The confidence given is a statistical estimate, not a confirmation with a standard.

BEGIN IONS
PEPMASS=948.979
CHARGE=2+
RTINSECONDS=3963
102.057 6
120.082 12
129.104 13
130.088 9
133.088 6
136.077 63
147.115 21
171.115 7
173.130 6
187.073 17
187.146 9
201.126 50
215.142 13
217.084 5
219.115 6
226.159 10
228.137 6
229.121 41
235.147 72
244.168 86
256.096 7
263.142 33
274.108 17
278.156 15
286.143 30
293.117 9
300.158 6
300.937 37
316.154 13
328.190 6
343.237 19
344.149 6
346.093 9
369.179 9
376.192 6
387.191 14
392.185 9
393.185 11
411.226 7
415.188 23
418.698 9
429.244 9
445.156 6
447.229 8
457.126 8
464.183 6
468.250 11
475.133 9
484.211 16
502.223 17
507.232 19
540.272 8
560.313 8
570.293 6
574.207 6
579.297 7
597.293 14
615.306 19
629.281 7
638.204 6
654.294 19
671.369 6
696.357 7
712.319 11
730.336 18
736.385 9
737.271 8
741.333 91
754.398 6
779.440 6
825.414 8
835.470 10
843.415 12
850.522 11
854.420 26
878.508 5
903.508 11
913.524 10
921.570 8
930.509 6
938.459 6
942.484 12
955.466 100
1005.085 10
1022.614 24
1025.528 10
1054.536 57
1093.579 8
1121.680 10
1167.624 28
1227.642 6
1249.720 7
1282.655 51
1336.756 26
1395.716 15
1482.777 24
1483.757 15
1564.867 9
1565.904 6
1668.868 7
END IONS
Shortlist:
1. DLGESLDLVTISFNDMK | 99%
Molecular formula: C82H133N19O30S
Theoretical neutral mass: 1895.9186 Da
Explained intensity: 54%
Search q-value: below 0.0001
Source protein: NUDIX hydrolase (KII88_01055, A0AB35FWW3)
Taxon: Leuconostoc gelidum
Observed mass: 1895.943 Da
Order not shown by the fragments: D1-L2
Peak annotations:
imm(E): 102.057
imm(F): 120.082
y1-H2O: 129.104
y1-NH3: 130.088
y1: 147.115
internal LG: 171.115
internal GE: 187.073
internal TI-CO: 187.146
a2: 201.126
internal TI: 215.142
internal ES: 217.084
b2: 229.121
internal GES-H2O: 256.096
internal GES: 274.108
y2: 278.156
b3: 286.143
internal LGE: 300.158
internal SLD: 316.154
internal DLV: 328.190
a4: 387.191
y3: 393.185
b4: 415.188
internal SFND: 464.183
b5-H2O: 484.211
b5: 502.223
y4: 507.232
b6-H2O: 597.293
b6: 615.306
y5: 654.294
b7-H2O: 712.319
b7: 730.336
y6: 741.333
b8-H2O: 825.414
b8: 843.415
y7: 854.420
b9: 942.484
y8: 955.466
b10-H2O: 1025.528
y9: 1054.536
y10: 1167.624
y11: 1282.655
y13: 1482.777
Likely also present: VYEDDDVLAFLDISQVTAGHTLVVPK (3+), giving y2 244.168, b2 263.142, y3 343.237, b3 392.185, b6 737.271, y8 850.522, y10 1022.614, y11 1121.680

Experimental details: Recorded for this sample: material: bacterial cells; medium: meat simulation medium; time: exponential growth phase. Digest: trypsin. Fragmentation by HCD; spectra measured on Q Exactive HF-X.